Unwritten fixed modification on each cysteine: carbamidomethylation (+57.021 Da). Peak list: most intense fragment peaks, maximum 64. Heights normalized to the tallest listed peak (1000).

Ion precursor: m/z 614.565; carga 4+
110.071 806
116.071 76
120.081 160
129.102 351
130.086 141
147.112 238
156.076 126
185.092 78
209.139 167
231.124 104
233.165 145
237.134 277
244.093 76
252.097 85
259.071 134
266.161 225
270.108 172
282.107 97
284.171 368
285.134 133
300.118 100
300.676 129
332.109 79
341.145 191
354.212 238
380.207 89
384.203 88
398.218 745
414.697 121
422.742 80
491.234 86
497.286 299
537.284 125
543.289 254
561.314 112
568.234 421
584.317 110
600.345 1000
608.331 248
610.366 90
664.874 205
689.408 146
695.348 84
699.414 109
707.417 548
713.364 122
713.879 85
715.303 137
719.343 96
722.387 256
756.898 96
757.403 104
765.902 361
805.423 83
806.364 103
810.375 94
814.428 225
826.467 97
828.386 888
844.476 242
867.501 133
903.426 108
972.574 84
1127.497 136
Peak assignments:
mz,ion
828.386,b7
110.071,imm. H
398.218,b3
707.417,y6
284.171,y2
765.902,y13²⁺
129.102,y1-H2O
497.286,b4
237.134,int. HV
722.387,y12²⁺
543.289,y14³⁺
608.331,y10²⁺
844.476,y7
147.112,y1
354.212,y6²⁺
266.161,y2-H2O
814.428,y14²⁺
664.874,y11²⁺
209.139,int. HV-CO
120.081,imm. F
233.165,a2
130.086,y1-NH3
1127.497,b10
285.134,int. FH
713.364,b6
414.697,b7²⁺
561.314,int. PNLVH
584.317,b5
757.403,y13-H2O²⁺ isotope
300.118,int. DPS
282.107,int. DPS-H2O
756.898,y13-H2O²⁺
810.375,b7-H2O
610.366,y5
380.207,b3-H2O
384.203,int. FHV
713.879,y12-NH3²⁺
972.574,y8
695.348,b6-H2O
805.423,y14-H2O²⁺
422.742,y7²⁺
332.109,int. SED
185.092,int. PS
244.093,int. NE
Peptide: LFHVSEDPSDLNEKHPNLVHK
Assignment confidence: 99%
Alternatives: none
Elemental formula: C109H167N31O34
Backbone bonds with an ion: 15 of 20
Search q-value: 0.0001
From protein: Glycogen debranching enzyme (AGL, P35573)
Residues: 1338-1358
Species: Homo sapiens
Observed mass: 2454.231 Da
Stretches of unproven order: L1-H3, N12-E13, N17-V19

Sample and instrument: In terms of species, the sample is from Homo sapiens. Experimental condition: material: right atrium biopsy; clinical group: mitral valve regurgitation; fraction: 2. Enzyme: trypsin. Fragmentation: HCD; instrument: Q Exactive.